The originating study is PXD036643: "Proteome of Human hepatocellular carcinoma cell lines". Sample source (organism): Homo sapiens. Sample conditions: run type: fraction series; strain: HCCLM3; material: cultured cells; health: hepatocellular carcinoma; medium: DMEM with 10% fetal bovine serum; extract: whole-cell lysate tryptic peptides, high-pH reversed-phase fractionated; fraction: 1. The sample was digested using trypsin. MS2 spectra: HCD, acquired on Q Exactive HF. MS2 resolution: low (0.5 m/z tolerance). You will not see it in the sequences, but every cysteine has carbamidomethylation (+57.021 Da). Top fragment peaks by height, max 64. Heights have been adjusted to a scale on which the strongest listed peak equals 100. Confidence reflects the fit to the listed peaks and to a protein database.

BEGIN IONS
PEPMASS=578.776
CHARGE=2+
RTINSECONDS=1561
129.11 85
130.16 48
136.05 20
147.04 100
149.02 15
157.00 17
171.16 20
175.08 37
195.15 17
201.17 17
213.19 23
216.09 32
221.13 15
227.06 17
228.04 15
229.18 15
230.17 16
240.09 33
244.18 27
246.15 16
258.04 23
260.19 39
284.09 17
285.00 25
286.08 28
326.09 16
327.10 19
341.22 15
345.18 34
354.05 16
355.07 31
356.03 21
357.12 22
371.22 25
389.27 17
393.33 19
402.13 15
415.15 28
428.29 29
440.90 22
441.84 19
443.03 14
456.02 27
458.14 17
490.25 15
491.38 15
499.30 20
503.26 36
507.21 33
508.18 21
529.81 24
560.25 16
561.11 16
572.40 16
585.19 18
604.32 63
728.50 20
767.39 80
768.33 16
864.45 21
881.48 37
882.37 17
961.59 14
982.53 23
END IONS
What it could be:
- SSTNYTNELK (0.99)
Formula: C48H77N13O20 | Monoisotopic mass: 1155.5408 Da | Cleavages seen: 7 of 9 | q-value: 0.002 | Protein match: LIM domain and actin-binding protein 1 (LIMA1, Q9UHB6) | Residues: 283-292 | Neutral mass: 1155.537 Da | Order not fixed by the main ion series: L9-K10
Fragment matches: 147.04 -> a2 or y1; 129.11 -> y1-H2O; 767.39 -> y6; 604.32 -> y5; 260.19 -> y2; 881.48 -> y7; 175.08 -> b2; 503.26 -> y4; 371.22 -> y3-H2O; 258.04 -> b3-H2O; 982.53 -> y8; 864.45 -> y7-NH3; 136.05 -> Imm-Y; 882.37 -> y7 isotope; 157.00 -> b2-H2O; 389.27 -> y3